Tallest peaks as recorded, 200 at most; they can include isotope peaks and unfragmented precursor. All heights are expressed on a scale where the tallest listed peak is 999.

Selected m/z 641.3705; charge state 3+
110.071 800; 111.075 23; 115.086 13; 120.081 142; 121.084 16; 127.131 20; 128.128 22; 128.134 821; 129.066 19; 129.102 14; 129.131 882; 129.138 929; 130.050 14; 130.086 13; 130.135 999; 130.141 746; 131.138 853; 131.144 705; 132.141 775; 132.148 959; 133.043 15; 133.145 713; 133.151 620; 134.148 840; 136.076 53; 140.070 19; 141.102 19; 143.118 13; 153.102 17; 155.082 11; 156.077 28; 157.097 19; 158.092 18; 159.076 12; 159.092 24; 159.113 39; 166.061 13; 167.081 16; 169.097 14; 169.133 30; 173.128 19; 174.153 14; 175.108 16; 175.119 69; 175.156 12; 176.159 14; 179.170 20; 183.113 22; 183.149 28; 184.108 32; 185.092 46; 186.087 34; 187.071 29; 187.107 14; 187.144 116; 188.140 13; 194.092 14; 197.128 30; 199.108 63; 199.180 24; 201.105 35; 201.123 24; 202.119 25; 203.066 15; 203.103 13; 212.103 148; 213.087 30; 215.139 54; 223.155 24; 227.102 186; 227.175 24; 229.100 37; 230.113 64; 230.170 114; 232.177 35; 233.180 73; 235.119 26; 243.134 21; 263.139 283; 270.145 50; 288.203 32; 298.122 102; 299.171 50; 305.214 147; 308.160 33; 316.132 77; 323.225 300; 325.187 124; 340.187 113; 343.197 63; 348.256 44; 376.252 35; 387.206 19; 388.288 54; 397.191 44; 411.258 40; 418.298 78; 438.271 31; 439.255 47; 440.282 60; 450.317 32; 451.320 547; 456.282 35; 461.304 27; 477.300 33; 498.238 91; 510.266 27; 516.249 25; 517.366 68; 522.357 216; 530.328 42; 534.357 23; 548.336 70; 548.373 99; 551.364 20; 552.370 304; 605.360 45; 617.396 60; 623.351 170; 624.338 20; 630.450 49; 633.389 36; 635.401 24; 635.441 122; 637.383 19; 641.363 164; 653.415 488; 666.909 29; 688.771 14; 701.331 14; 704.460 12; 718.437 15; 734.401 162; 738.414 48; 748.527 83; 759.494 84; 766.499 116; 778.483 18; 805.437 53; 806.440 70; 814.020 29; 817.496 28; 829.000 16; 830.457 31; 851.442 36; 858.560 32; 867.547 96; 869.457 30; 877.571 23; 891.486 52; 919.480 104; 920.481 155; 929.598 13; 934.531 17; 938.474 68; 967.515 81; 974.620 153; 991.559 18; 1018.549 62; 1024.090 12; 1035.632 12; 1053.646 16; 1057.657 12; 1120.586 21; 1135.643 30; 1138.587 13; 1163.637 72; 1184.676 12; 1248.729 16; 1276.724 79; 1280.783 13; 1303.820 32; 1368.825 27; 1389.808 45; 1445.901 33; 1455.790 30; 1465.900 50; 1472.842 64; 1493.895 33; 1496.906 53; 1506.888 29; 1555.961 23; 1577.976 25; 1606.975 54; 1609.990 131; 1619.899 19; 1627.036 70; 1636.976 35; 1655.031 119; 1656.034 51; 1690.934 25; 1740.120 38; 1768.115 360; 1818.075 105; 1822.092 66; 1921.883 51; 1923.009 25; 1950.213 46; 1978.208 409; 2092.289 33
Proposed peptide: QTIIGQPMSVTITTK[+304.2071] (prob. 99%)
PTMs: a TMTpro tag on K15; Formula: C78[13C]7H149N19[15N]2O26S; Intensity explained: 59%; Protein's organism: Rattus norvegicus; Precursor neutral mass: 1921.090 Da; Stretches of unproven order: Q1-T2, G5-P7, S9-V10
Assigned peaks: reporter ion 127.131, reporter ion 128.128, reporter ion 128.134, reporter ion 129.131, reporter ion 129.138, reporter ion 130.135, reporter ion 130.141, reporter ion 131.138, reporter ion 131.144, reporter ion 132.141, reporter ion 132.148, reporter ion 133.145, reporter ion 133.151, reporter ion 134.148, a2 202.119, b2-H2O 212.103, b2-NH3 213.087, b2 230.113, internal-PMS-H2O 298.122, internal-IGQ 299.171, intact tag 305.214, internal-PMS 316.132, b3-H2O 325.187, b3 343.197, b4-H2O 438.271, b4-NH3 439.255, y1 451.320, b4 456.282, internal-PMSVT 516.249, y2-H2O 534.357, y2 552.370, b6-H2O 623.351, b6-NH3 624.338, y3-H2O 635.401, y3 653.415, b7 738.414, y4 766.499, b8-H2O 851.442, y5 867.547, b8 869.457, b9-H2O 938.474, y7-H2O 1035.632, y7 1053.646, b11-H2O 1138.587

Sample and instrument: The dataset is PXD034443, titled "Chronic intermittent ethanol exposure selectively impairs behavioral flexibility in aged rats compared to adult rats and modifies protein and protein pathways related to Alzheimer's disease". This sample is of Rattus norvegicus origin. The sample: material: hippocampus; time: aged (70 weeks old at start); tmt mix: ethanol gavage and water gavage rats; fraction: 17. Protease used: trypsin. The mass spectrometer used for acquisition was Q Exactive HF.